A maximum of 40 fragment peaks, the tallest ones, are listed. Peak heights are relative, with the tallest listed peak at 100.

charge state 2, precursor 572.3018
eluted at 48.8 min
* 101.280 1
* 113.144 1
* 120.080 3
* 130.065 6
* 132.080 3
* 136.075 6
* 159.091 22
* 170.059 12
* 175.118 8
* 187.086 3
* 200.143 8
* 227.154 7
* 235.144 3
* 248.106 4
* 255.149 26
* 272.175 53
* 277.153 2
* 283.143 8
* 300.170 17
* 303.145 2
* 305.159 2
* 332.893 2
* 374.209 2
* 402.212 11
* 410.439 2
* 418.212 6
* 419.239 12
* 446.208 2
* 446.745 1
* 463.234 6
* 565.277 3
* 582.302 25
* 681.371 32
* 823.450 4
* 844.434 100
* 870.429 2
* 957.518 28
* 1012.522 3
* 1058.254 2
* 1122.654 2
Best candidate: WLYVYPFR 0.99
Elemental formula: C60H78N12O11
Calculated mass: 1142.5913 Da
Precursor error: -2.0 ppm
Intensity explained: 77%
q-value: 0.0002
Measured neutral mass: 1142.589 Da
Assigned peaks: {"Imm-F": 120.080, "Imm-Y": 136.075, "Imm-W": 159.091, "y1": 175.118, "a2": 272.175, "int(LY)": 277.153, "y4-NH3 2+": 283.143, "b2": 300.170, "y2-NH3": 305.159, "y3-NH3": 402.212, "y3": 419.239, "b3": 463.234, "y4-NH3": 565.277, "y4": 582.302, "y5": 681.371, "y6": 844.434, "y7": 957.518}

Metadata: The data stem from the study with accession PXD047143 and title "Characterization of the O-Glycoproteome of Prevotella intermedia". In terms of species, the sample is from Prevotella intermedia ATCC 25611 = DSM 20706. Experimental condition: strain: ATCC 25611. Cleavage enzyme: trypsin. The instrument was Orbitrap Fusion Lumos.